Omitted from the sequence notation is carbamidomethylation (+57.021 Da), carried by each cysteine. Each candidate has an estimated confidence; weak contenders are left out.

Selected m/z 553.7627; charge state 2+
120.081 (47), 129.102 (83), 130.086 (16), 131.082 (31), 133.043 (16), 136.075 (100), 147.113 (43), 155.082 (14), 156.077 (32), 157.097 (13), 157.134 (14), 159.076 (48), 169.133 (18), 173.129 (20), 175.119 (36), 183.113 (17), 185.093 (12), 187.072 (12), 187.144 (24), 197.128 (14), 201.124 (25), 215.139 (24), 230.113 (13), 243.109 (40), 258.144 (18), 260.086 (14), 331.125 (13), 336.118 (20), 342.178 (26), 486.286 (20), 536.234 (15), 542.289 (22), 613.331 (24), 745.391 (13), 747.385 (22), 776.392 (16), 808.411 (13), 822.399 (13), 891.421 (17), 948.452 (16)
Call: ASGDYATVVSH
Confidence: 99%
PTMs: none
Calculated mass: 1105.5040 Da
Precursor error: +6.2 ppm
Share of listed intensity explained: 42%
Backbone bonds with an ion: 8 of 10
Residues whose order the peaks leave open: A1-S2, T7-V8
Peaks accounted for:
- a2, 131.082
- Y immonium, 136.075
- y1, 156.077
- b2, 159.076
- y2, 243.109
- SGD internal, 260.086
- b4, 331.125
- GDY internal, 336.118
- y3, 342.178
- y5, 542.289
- y6, 613.331
- y7, 776.392
- y8, 891.421
- y9, 948.452

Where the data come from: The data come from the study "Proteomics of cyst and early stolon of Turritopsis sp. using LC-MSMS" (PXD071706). Cysts and early stolons lysed, reduced/alkylated, proteolytically digested and cleaned up; label-free LC-MS/MS on an Orbitrap instrument; data processed in Proteome Discoverer. Cleavage enzyme: trypsin. Note that the data were acquired on LTQ Orbitrap with HCD fragmentation.